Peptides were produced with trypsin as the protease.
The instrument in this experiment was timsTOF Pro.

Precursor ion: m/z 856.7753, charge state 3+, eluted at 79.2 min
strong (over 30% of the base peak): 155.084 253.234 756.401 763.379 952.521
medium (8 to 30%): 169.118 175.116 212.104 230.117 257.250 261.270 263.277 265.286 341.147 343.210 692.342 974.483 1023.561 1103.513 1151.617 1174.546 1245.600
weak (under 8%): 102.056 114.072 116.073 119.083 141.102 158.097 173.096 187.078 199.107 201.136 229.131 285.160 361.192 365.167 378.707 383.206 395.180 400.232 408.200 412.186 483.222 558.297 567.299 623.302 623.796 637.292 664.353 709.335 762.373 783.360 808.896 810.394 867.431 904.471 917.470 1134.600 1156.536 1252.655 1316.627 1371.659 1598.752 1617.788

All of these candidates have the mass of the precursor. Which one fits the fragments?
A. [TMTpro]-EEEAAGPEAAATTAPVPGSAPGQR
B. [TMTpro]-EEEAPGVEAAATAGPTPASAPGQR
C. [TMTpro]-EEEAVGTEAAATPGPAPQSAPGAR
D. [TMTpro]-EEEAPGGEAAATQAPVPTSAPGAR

Answer: D
b and y ions with a match: 4 for A, 5 for B, 6 for C and 17 for D.

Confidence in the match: 0.90
Peak labels:
175.116 y1
400.232 y4
558.297 y6
756.401 y8
378.707 y8++
952.521 y10
1023.561 y11
1151.617 y12
1252.655 y13
692.342 b3
763.379 b4
917.470 b6
974.483 b7
1103.513 b8
1174.546 b9
1245.600 b10
1316.627 b11
229.131 y2-NH3
383.206 y4-NH3
1134.600 y12-NH3
567.299 y12-H2O++
1156.536 b9-H2O
1598.752 b14-H2O
664.353 a3
199.107 PT internal
212.104 PGG internal
341.147 PGGE internal
412.186 PGGEA internal
483.222 PGGEAA internal
102.056 immonium E